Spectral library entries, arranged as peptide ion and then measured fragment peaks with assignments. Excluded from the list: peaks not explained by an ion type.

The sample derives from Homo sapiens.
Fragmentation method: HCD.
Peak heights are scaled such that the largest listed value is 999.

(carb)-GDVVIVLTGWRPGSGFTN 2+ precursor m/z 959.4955
159.09	26	imm(W)
213.16	37	internal VI
215.14	32	internal LT
216.06	32	b(2)
216.10	28	y(2)-H2O
234.11	24	y(2)
287.13	191	a(3)
315.13	718	b(3)
386.20	24	a(4)
414.20	999	b(4)
527.28	709	b(5)
626.35	428	b(6)
661.28	25	y(7)-H2O
662.28	34	y(7)-NH3
679.30	351	y(7)
739.42	31	b(7)
817.40	29	y(8)-H2O
835.40	166	y(8)
1021.48	263	y(9)
1061.48	116	y(10)-NH3
1078.50	523	y(10)
1162.53	103	y(11)-NH3
1179.55	419	y(11)
1211.69	48	a(11)
1239.68	360	b(11)
1275.61	114	y(12)-NH3
1292.63	453	y(12)
1373.68	36	y(13)-H2O
1391.70	332	y(13)
1487.77	49	y(14)-NH3
1504.77	218	y(14)
Certainty: 99%

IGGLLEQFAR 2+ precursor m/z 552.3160
120.08	85	imm(F)
143.12	120	a(2)
158.09	20	y(1)-NH3
171.11	222	b(2)
175.12	102	y(1)
200.14	57	a(3)
215.14	16	internal LE-CO
228.13	568	b(3)
243.13	57	internal LE
246.16	55	y(2)
258.11	16	internal EQ
313.22	346	a(4)
341.22	172	b(4)
376.20	14	y(3)-NH3
393.23	103	y(3)
504.25	40	y(4)-NH3
521.28	318	y(4)
543.31	19	precursor-H2O++
632.32	49	y(5)-H2O
650.33	738	y(5)
746.39	21	y(6)-NH3
763.41	837	y(6)
876.49	95	y(7)
933.52	305	y(8)
990.54	999	y(9)
Certainty: 99%

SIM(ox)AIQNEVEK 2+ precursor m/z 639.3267
102.06	47	imm(E)
129.10	193	y(1)-H2O
130.09	175	y(1)-NH3
147.11	269	y(1)
173.13	999	a(2)
191.09	161	internal M(ox)A-CO
201.12	306	b(2)
219.08	163	internal M(ox)A
242.15	198	internal IQ
244.09	59	internal NE
258.15	177	y(2)-H2O
276.16	150	y(2)
313.19	43	internal AIQ
332.17	153	internal IM(ox)A
343.16	49	internal NEV
348.16	258	b(3)
372.15	89	internal QNE
375.23	110	y(3)
419.20	129	b(4)
471.22	50	internal QNEV
486.26	45	y(4)-H2O
504.27	74	y(4)
601.29	54	y(5)-NH3
607.33	49	precursor-CH4SO++
618.31	222	y(5)
728.36	102	y(6)-H2O
729.35	230	y(6)-NH3
746.37	351	y(6)
859.46	321	y(7)
913.47	95	y(8)-NH3
930.50	418	y(8)
1013.53	280	y(9)-CH4SO
1077.53	183	y(9)
Certainty: 99%

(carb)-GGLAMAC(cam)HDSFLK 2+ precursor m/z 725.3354
101.03	55	b(1)
104.05	55	imm(M)
110.07	168	imm(H)
120.08	206	imm(F)
129.10	751	y(1)-H2O
130.09	301	y(1)-NH3
133.04	52	imm(C(cam))
143.12	87	internal GL-CO
147.11	453	y(1)
158.06	108	b(2)
171.11	54	internal GL
175.09	99	internal AM-CO
203.08	58	internal AM
242.15	77	internal GLA
243.15	403	a(3)
253.09	133	internal HD
260.20	163	y(2)
271.14	999	b(3)
298.10	81	internal C(cam)H
342.18	503	b(4)
413.12	118	internal C(cam)HD
473.22	73	b(5)
484.16	90	internal AC(cam)HD
494.30	157	y(4)
609.32	137	y(5)
746.38	211	y(6)
906.42	126	y(7)
977.45	218	y(8)
1108.49	120	y(9)
1179.53	105	y(10)
Certainty: 99%

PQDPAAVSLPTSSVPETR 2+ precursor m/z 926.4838
169.10	44	internal PA
175.12	53	y(1)
226.12	200	b(2)
240.14	106	internal PAA
276.17	93	y(2)
324.12	50	b(3)-NH3
341.15	666	b(3)
405.22	44	y(3)
502.27	272	y(4)
580.28	96	b(6)
679.35	218	b(7)
766.38	86	b(8)
973.51	999	y(9)
1086.60	92	y(10)
1173.63	669	y(11)
1272.69	213	y(12)
1511.83	357	y(15)
1626.84	70	y(16)
Certainty: 99%